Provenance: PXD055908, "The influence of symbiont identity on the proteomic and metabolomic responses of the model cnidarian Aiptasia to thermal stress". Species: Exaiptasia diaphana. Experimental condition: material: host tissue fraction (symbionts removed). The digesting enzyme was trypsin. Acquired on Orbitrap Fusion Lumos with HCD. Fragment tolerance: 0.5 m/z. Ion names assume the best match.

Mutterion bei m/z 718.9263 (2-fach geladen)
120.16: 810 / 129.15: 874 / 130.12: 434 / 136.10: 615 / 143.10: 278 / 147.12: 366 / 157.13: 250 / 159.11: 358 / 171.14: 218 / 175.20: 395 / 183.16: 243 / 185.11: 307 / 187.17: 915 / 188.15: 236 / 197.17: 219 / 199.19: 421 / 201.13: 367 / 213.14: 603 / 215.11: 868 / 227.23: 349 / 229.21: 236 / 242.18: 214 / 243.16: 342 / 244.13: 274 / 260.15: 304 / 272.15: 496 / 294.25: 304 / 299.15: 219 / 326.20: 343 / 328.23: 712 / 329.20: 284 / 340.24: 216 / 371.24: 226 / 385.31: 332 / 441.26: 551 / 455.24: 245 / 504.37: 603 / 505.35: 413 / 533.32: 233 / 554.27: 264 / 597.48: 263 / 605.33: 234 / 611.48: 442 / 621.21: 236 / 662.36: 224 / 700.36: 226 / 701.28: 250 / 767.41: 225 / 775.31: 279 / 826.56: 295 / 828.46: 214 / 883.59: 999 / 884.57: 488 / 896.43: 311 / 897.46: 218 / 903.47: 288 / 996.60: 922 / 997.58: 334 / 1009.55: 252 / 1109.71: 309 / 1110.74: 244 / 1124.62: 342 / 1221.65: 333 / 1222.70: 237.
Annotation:
- 175.20: y1
- 272.15: y2
- 385.31: y3
- 597.48: y5
- 826.56: y7
- 883.59: y8
- 996.60: y9
- 1109.71: y10
- 215.11: b2
- 328.23: b3
- 441.26: b4
- 554.27: b5
- 611.48: b6
- 157.13: y1-H2O
- 197.17: b2-H2O
- 187.17: a2
- 884.57: y8 isotope
- 997.58: y9 isotope
- 1110.74: y10 isotope
Top candidate: DVLLLGNDLVIPR
Confidence in the match: 0.99
PTMs: none
Molecular formula: C65H113N17O19
Monoisotopic mass: 1435.8399 Da
Bonds covered: 9 of 12
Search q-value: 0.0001
Order not fixed by the main ion series: D1-V2, N7-D8, L9-V10